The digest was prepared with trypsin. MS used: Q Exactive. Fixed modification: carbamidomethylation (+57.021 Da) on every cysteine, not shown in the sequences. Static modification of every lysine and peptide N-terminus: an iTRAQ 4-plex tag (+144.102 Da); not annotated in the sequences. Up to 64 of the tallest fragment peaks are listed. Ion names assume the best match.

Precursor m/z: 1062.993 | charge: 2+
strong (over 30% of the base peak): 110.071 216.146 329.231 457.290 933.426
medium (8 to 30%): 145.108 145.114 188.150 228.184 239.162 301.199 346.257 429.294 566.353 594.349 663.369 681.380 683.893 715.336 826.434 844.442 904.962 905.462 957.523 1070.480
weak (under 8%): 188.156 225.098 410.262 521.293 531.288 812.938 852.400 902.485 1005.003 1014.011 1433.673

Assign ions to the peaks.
{"110.071": "imm(H)", "145.108": "cleaved tag", "188.150": "a1", "216.146": "b1", "225.098": "HS internal", "329.231": "b2", "410.262": "HK internal", "429.294": "a3", "457.290": "b3", "531.288": "KEE internal", "566.353": "a4", "594.349": "b4", "663.369": "b5-H2O", "681.380": "b5", "683.893": "b9 2+", "812.938": "b11 2+", "826.434": "b6-H2O", "844.442": "b6", "904.962": "b13-H3PO4 2+", "905.462": "b13-H3PO4 2+ iso1", "933.426": "y7-H3PO4", "957.523": "b7", "1014.011": "precursor-H3PO4 2+", "1070.480": "y8-H3PO4", "1433.673": "y11-H3PO4"}

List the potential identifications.
* ALQHSYLHKEES(ph)DAE 0.99

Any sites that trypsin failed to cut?
Missed cleavage count: 1; located after K9.

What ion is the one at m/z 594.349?
The ion observed at m/z 594.349 is b4. It represents the first 4 residues (ALQH), charge 1+.